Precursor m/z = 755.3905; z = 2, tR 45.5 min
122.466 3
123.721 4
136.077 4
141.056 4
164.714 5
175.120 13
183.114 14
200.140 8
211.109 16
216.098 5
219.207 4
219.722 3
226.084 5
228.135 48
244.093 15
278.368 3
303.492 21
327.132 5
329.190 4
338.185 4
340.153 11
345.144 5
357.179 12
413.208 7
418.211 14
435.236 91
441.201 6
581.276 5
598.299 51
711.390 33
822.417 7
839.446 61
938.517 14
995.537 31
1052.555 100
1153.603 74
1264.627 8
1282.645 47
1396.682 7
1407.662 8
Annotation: 175.120 = y1 | 338.185 = y2 | 435.236 = y3 | 598.299 = y4 | 711.390 = y5 | 839.446 = y6 | 938.517 = y7 | 995.537 = y8 | 1052.555 = y9 | 1153.603 = y10 | 1282.645 = y11 | 1396.682 = y12 | 228.135 = b2 | 357.179 = b3 | 418.211 = y3-NH3 | 581.276 = y4-NH3 | 822.417 = y6-NH3 | 1264.627 = y11-H2O | 211.109 = b2-NH3 | 340.153 = b3-NH3 | 441.201 = b4-NH3 | 200.140 = a2 | 216.098 = internal TGG | 226.084 = internal NE-H2O | 244.093 = internal NE | 327.132 = internal NET-H2O | 345.144 = internal NET | 136.077 = immonium Y
What it could be:
* LNETGGVQLYPYR [0.99]
Formula: C68H104N18O21 | Calculated monoisotopic mass: 1508.7623 Da | Protein match: TEP1-F (Tep4, M9PDR0) | Protein positions: 360-372 | Organism: Drosophila melanogaster | Measured neutral mass: 1508.766 Da

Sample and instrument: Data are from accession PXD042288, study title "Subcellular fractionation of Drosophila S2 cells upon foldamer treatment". Source species: Drosophila melanogaster. Recorded for this sample: material: cultured cells; medium: Schneider's Drosophila medium; time: 48 h. The protein sample was treated with trypsin for digestion. The instrument in this experiment was Q Exactive HF; ions were fragmented by HCD.